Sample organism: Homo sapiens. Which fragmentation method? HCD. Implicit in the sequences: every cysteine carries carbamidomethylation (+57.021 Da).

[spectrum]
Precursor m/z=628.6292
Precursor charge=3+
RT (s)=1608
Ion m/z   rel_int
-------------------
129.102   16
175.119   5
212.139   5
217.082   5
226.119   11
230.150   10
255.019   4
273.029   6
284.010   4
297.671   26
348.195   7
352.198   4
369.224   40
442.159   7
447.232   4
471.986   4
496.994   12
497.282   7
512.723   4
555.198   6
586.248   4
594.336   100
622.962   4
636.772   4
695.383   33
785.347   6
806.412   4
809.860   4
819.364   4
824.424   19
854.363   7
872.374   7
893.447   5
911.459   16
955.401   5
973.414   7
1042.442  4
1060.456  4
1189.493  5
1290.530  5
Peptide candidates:
#1 KTPGN(+0.98)GDGGSTSETPQPPR - confident, 99%
Formula: C76H122N24O32 | Protein: Mortality factor 4-like protein 1 (MORF4L1, Q9UBU8) | Location: 155-173 | Neutral mass: 1882.866 Da | Order not fixed by the main ion series: K1-T2, P3-G9
Ions assigned:
y1 +R: 175.12
y3 +PP: 369.22
y4 +Q: 497.28
y5 +P: 594.34
y5++: 297.67
y6 +T: 695.38
y6++: 348.20
y7 +E: 824.42
y8 +S: 911.46
b2 +KT: 230.15
b9: 785.35
b10 +S: 872.37
b11 +T: 973.41
b12 +S: 1060.46
b13 +E: 1189.49
y3-NH3: 352.20
y7-H2O: 806.41
y8-H2O: 893.45
y8-H2O++: 447.23
b2-H2O: 212.14
b10-H2O: 854.36
b11-H2O: 955.40
b12-H2O: 1042.44
b13-H2O++: 586.25
b14-H2O++: 636.77
int SE: 217.08
int PQ: 226.12
int PGN(+0.98)GD: 442.16